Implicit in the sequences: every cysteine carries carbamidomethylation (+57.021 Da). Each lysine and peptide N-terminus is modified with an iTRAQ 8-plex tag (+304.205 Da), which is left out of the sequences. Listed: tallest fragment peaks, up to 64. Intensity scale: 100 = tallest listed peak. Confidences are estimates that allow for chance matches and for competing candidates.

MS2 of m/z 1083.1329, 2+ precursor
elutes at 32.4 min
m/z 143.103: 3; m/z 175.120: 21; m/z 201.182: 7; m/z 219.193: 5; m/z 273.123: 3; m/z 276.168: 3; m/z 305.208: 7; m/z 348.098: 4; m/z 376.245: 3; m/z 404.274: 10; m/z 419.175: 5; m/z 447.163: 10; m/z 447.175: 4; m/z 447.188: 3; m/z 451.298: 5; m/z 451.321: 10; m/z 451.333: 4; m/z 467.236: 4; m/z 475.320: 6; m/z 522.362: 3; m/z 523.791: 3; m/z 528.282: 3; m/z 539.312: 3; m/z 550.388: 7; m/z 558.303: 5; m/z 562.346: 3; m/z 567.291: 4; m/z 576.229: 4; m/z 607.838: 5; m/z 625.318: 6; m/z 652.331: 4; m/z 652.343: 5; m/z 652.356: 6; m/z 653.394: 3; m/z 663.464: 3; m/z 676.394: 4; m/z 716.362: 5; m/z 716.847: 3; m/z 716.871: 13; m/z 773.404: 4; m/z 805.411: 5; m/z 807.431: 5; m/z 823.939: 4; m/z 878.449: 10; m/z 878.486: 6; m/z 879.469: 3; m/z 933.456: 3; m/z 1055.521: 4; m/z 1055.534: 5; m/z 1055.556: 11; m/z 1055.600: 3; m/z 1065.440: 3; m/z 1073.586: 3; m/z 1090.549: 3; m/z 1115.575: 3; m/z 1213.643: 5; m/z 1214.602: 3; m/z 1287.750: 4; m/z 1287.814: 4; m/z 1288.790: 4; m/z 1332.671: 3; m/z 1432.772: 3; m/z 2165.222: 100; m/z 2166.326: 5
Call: VASNMAPDLEVAIVK
Confidence: 0.90
Elemental formula: C82[13C]14H165N23[15N]2O28S; Precursor mass error: +5.8 ppm; Bonds covered: 11 of 14; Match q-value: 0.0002; Order not shown by the fragments: P7-D8, L9-E10, V11-A12
Ion assignments:
m/z 143.103: 3 = ?; m/z 175.120: 21 = ?; m/z 201.182: 7 = ?; m/z 219.193: 5 = ?; m/z 273.123: 3 = ?; m/z 276.168: 3 = ?; m/z 305.208: 7 = ?; m/z 348.098: 4 = ?; m/z 376.245: 3 = ?; m/z 404.274: 10 = b1; m/z 419.175: 5 = ?; m/z 447.163: 10 = ?; m/z 447.175: 4 = ?; m/z 447.188: 3 = ?; m/z 451.298: 5 = ?; m/z 451.321: 10 = y1; m/z 451.333: 4 = ?; m/z 467.236: 4 = ?; m/z 475.320: 6 = b2; m/z 522.362: 3 = ?; m/z 523.791: 3 = ?; m/z 528.282: 3 = ?; m/z 539.312: 3 = ?; m/z 550.388: 7 = y2; m/z 558.303: 5 = ?; m/z 562.346: 3 = b3; m/z 567.291: 4 = ?; m/z 576.229: 4 = ?; m/z 607.838: 5 = ?; m/z 625.318: 6 = ?; m/z 652.331: 4 = ?; m/z 652.343: 5 = ?; m/z 652.356: 6 = ?; m/z 653.394: 3 = ?; m/z 663.464: 3 = y3; m/z 676.394: 4 = b4; m/z 716.362: 5 = ?; m/z 716.847: 3 = ?; m/z 716.871: 13 = ?; m/z 773.404: 4 = ?; m/z 805.411: 5 = ?; m/z 807.431: 5 = b5; m/z 823.939: 4 = ?; m/z 878.449: 10 = ?; m/z 878.486: 6 = b6; m/z 879.469: 3 = ?; m/z 933.456: 3 = ?; m/z 1055.521: 4 = ?; m/z 1055.534: 5 = ?; m/z 1055.556: 11 = ?; m/z 1055.600: 3 = ?; m/z 1065.440: 3 = ?; m/z 1073.586: 3 = ?; m/z 1090.549: 3 = b8; m/z 1115.575: 3 = ?; m/z 1213.643: 5 = ?; m/z 1214.602: 3 = ?; m/z 1287.750: 4 = ?; m/z 1287.814: 4 = ?; m/z 1288.790: 4 = ?; m/z 1332.671: 3 = b10; m/z 1432.772: 3 = ?; m/z 2165.222: 100 = ?; m/z 2166.326: 5 = ?

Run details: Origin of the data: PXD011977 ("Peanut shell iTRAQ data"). Organism(s): Arachis hypogaea. Digestion protease: trypsin. The instrument was TripleTOF 5600.